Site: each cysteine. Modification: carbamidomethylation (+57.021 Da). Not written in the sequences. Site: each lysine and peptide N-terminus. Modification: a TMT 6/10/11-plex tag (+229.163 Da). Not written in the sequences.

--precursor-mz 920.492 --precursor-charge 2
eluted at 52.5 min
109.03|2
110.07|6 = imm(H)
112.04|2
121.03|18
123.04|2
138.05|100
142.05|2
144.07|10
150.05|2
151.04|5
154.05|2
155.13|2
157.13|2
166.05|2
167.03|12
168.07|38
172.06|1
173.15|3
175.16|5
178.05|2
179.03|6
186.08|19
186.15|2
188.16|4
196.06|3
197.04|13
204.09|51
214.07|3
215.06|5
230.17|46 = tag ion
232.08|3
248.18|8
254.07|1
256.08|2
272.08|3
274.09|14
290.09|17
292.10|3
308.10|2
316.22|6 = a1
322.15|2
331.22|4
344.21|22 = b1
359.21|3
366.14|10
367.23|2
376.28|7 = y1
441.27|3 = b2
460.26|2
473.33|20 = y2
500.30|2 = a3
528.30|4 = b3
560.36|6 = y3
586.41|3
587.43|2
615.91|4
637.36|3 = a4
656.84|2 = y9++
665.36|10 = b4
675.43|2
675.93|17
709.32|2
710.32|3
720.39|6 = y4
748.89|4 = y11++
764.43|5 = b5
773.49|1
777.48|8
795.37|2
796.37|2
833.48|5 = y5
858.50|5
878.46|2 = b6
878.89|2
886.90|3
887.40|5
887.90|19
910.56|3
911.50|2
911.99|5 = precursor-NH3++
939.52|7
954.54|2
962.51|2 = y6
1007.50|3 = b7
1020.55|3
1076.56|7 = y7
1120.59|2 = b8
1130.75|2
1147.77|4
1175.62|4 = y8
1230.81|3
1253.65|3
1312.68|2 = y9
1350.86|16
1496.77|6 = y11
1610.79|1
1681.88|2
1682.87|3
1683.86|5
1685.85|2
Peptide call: NPSHVNELCSPK, probability 99%
Elemental formula: C73[13C]8H132N20[15N]2O24S; Monoisotopic mass: 1838.9715 Da; Matched intensity: 26%; Bonds covered: 11 of 11; Neutral mass: 1838.969 Da

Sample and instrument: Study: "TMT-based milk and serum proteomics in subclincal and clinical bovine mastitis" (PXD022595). This one is from Bos taurus. BCA protein assay; 35 µg protein reduced (DTT), alkylated (IAA), acetone-precipitated, trypsin-digested; TMT sixplex labelling with pooled internal standard; DDA LC-MS/MS on Q Exactive. Sample conditions: material: serum. Protease for the digest: trypsin. The spectra were recorded on Q Exactive.